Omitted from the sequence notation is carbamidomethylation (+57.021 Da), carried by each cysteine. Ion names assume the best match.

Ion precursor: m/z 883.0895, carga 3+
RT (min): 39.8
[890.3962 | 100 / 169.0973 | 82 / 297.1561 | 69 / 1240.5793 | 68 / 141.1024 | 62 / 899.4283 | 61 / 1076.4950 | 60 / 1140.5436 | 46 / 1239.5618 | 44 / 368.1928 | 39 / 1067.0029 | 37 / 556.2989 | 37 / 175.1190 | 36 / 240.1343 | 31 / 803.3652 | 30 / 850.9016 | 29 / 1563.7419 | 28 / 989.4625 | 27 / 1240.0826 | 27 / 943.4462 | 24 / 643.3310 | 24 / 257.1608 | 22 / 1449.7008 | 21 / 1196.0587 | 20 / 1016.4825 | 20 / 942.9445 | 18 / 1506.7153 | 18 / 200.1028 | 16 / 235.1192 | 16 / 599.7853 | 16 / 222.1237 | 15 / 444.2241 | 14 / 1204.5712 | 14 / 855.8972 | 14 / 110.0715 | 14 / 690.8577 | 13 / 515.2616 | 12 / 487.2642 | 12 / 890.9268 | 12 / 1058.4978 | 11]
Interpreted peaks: y(1) +R 175.12 | y(4) +PFH 556.30 | y(5) +S 643.33 | y(6) +C 803.37 | y(7) +S 890.40 | y(8) +V 989.46 | y(9) +S 1076.50 | y(10) +Y 1239.56 | y(12) +PI 1449.70 | y(13) +G 1506.72 | y(14) +G 1563.74 | y(15)^2+ +H 850.90 | y(16)^2+ +P 899.43 | y(17)^2+ +S 942.94 | y(18)^2+ +F 1016.48 | y(19)^2+ +T 1067.00 | y(20)^2+ +F 1140.54 | y(21)^2+ +Q 1204.57 | y(22)^2+ +A 1240.08 | b(2) +AP 169.10 | b(3) +A 240.13 | b(4) +Q 368.19 | b(5) +F 515.26 | b(12)^2+ 599.79 | y(21)-17^2+ 1196.06 | b(3)-18 222.12 | a(2) 141.10 | a(5) 487.26 | internal-AQ 200.10 | internal-PH 235.12 | internal-PAQ 297.16 | internal-PAQF 444.22 | Imm-H 110.07 | y(17)^2+ M+1 943.45 | y(22)^2+ M+1 1240.58
Suggested sequence: APAQFTFSPHGGPIYSVSCSPFHR
How sure: 0.99
PTMs: only the fixed ones
Calculated monoisotopic mass: 2646.2438 Da
Precursor error: +1.1 ppm
Order not shown by the fragments: A1-P2, P13-I14, P21-H23

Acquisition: Sample details: run type: standard. Precursors were fragmented using HCD. These are synthetic peptides, not a digest.